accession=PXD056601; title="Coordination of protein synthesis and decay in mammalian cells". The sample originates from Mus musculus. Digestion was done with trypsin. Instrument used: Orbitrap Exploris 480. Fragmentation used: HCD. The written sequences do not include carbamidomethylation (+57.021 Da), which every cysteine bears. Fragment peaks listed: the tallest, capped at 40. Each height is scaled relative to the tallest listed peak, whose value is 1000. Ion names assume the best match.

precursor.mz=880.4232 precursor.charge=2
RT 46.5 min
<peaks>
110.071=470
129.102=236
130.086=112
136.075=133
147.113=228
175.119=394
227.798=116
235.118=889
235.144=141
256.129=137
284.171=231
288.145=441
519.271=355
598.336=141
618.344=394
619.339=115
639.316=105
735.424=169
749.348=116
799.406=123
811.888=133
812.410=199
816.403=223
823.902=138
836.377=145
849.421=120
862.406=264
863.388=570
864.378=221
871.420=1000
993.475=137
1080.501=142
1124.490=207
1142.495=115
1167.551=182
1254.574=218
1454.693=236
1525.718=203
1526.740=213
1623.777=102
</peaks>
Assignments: y1 +K = 147.113, y6 = 618.344, y9 +SGS = 849.421, y11 +GS = 993.475, y12 +S = 1080.501, y13 +S = 1167.551, y14 +S = 1254.574, y16 +SL = 1454.693, y17 +A = 1525.718, y18^2 +P = 811.888, b2 +HP = 235.118, b13 = 1142.495, y1-H2O = 129.102, y1-NH3 = 130.086, b3-H2O = 288.145, b8-H2O = 749.348, b13-H2O = 1124.490, p-H2O^2 = 871.420, internal PAS = 256.129, immonium H = 110.071
Possible peptides:
#1 HPASLSSSGSSGSPSSSIK (confidence 99%)
Molecular formula: C71H118N22O30
Error: -3.7 ppm
Share of listed intensity explained: 58%
Backbone bonds with an ion: 10 of 18
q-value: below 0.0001
Source protein: Protein TANC1 (Tanc1, Q0VGY8)
Position in protein: 1653-1671